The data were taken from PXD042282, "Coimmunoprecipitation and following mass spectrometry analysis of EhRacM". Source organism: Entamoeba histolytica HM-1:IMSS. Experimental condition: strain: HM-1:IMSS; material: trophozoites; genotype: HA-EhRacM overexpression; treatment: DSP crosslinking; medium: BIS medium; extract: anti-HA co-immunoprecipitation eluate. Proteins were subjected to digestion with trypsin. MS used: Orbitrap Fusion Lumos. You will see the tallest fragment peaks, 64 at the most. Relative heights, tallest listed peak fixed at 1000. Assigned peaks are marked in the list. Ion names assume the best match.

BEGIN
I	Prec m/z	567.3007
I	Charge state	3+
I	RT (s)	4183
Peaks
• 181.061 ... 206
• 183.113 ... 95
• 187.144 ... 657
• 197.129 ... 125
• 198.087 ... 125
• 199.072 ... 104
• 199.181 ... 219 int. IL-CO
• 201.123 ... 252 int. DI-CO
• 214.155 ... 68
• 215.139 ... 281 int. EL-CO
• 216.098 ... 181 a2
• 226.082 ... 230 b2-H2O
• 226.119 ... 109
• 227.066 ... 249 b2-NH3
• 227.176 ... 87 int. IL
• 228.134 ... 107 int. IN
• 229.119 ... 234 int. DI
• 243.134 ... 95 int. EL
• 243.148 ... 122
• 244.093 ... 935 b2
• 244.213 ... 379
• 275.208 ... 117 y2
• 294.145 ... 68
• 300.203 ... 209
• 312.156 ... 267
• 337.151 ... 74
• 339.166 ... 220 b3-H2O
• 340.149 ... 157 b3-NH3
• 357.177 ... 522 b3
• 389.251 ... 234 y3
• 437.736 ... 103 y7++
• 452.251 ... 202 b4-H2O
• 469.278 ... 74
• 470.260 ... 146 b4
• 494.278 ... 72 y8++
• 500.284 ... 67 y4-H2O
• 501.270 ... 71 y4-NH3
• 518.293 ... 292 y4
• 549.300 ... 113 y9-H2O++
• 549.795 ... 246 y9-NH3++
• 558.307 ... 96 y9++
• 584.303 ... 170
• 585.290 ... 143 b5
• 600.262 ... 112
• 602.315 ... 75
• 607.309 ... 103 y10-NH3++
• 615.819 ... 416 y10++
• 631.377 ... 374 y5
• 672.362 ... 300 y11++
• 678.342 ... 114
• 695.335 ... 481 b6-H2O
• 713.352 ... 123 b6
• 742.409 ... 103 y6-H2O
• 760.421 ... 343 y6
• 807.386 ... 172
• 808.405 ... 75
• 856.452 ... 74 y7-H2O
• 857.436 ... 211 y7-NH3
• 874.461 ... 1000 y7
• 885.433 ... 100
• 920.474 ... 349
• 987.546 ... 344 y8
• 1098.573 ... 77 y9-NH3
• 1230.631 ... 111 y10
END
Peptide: QDILDQINELENKK
Match confidence: almost certain
Calculated mass: 1698.8788 Da; Bonds covered: 11 of 13; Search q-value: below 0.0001; Organism: Entamoeba histolytica; Measured neutral mass: 1698.880 Da